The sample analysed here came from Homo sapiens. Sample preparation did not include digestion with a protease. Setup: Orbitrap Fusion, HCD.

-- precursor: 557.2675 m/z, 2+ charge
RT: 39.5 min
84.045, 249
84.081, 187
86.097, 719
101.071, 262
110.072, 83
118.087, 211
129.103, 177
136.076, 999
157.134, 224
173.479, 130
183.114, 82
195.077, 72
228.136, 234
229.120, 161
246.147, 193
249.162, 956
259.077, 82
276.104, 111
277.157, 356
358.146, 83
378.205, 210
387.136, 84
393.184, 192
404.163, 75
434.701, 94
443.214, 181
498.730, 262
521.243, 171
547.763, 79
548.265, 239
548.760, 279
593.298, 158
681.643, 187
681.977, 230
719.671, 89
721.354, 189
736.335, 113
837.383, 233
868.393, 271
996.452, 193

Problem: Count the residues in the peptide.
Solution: Residues: 9.

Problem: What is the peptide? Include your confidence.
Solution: YITSQQM[+15.9949]QV
Conf.: 0.99

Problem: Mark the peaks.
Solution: 84.045 (Q-NH3 immonium); 86.097 (L/I immonium); 101.071 (Q immonium); 118.087 (y1); 136.076 (Y immonium); 228.136 (y2-H2O); 229.120 (y2-NH3); 246.147 (y2); 249.162 (a2); 276.104 (internal QM[+15.9949]); 277.157 (b2); 378.205 (b3); 393.184 (y3); 404.163 (internal QQM[+15.9949]); 521.243 (y4); 548.265 (p-H2O++); 548.760 (p-NH3++); 593.298 (b5); 721.354 (b6); 736.335 (y6); 837.383 (y7); 868.393 (b7); 996.452 (b8)

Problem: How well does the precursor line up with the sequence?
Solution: Calc. m/z 557.2659, error +2.9 ppm.

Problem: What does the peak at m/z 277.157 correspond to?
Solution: That peak, m/z 277.157, is b2: the first 2 residues (YI), charge 1+.